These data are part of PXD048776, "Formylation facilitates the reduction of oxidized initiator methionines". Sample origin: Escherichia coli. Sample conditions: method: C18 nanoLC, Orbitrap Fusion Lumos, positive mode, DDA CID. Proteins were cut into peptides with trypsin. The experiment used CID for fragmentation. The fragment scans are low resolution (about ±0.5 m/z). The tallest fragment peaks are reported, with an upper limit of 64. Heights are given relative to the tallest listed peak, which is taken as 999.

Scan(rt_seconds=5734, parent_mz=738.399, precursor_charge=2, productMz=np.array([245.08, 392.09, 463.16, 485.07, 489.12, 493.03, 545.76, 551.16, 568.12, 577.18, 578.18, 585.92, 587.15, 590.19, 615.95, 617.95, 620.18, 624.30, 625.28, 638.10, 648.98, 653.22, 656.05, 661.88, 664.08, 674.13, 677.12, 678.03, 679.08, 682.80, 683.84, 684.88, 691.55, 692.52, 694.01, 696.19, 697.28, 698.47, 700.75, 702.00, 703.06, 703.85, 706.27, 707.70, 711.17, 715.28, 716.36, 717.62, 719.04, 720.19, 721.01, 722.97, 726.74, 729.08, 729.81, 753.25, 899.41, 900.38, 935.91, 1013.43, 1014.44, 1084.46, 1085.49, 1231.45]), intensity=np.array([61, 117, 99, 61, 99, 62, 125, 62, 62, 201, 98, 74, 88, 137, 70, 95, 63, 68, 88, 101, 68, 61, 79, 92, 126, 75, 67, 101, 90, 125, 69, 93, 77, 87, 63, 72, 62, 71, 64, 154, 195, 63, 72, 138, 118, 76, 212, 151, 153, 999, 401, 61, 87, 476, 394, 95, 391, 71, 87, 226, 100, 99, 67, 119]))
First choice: (+26.02)-AFFANPVLTGAVDK (confidence 80%)
Peak labels: 729.08 [precursor-H2O²⁺], 899.41 [y9], 1013.43 [y10], 577.18 [b5], 590.19 [y6], 1231.45 [y12], 392.09 [b3], 1014.44 [y10+i], 1084.46 [y11], 463.16 [b4], 489.12 [y5], 578.18 [b5+i], 674.13 [b6], 900.38 [y9+i], 1085.49 [y11+i]